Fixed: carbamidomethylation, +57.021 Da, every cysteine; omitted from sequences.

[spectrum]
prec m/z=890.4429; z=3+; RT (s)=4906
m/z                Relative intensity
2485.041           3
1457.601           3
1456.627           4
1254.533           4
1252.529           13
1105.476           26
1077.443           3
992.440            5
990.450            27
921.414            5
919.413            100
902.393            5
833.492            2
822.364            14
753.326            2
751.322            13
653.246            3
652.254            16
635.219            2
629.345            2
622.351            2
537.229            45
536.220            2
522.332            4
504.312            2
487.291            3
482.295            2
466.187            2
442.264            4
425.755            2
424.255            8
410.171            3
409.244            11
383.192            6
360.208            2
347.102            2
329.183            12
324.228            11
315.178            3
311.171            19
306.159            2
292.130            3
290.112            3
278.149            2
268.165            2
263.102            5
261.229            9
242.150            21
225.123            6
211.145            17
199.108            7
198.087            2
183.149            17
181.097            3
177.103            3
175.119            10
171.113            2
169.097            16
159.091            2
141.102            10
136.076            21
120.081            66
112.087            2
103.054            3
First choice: IQSLPTPLLYSGFFDAPAVDACMR
Confidence: near certain
Mods: only the fixed ones
Chemical formula: C121H185N29O35S2
Theoretical neutral mass: 2668.3029 Da
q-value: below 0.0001
Measured neutral mass: 2668.307 Da
Peak annotations: 919.413 = y8 | 120.081 = imm(F) | 537.229 = y4 | 990.450 = y9 | 1105.476 = y10 | 242.150 = b2 | 136.076 = imm(Y) | 311.171 = b3-H2O | 211.145 = LP internal | 183.149 = LP-CO internal | 652.254 = y5 | 169.097 = AP internal | 822.364 = y7 | 751.322 = y6 | 1252.529 = y11 | 329.183 = b3 | 324.228 = PLL internal | 409.244 = LPTP internal | 175.119 = y1 | 141.102 = AP-CO internal | 424.255 = b4-H2O | 199.108 = PT internal | 383.192 = PAVD internal | 225.123 = b2-NH3 | 263.102 = FD internal | 902.393 = y8-NH3 | 522.332 = PTPLL internal | 1456.627 = y13 | 442.264 = b4 | 181.097 = PT-H2O internal | 410.171 = FFD internal | 292.130 = SGF internal | 487.291 = PLLY internal | 622.351 = b6-H2O | 347.102 = DAC internal | 635.219 = y5-NH3 | 466.187 = y3 | 306.159 = y2 | 171.113 = AV internal | 268.165 = PAV internal | 112.087 = imm(R-NH3)

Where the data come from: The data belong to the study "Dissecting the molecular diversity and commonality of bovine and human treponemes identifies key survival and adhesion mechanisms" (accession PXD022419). Experimental condition: material: cell pellet. The digest was prepared with trypsin. The data come from Q Exactive.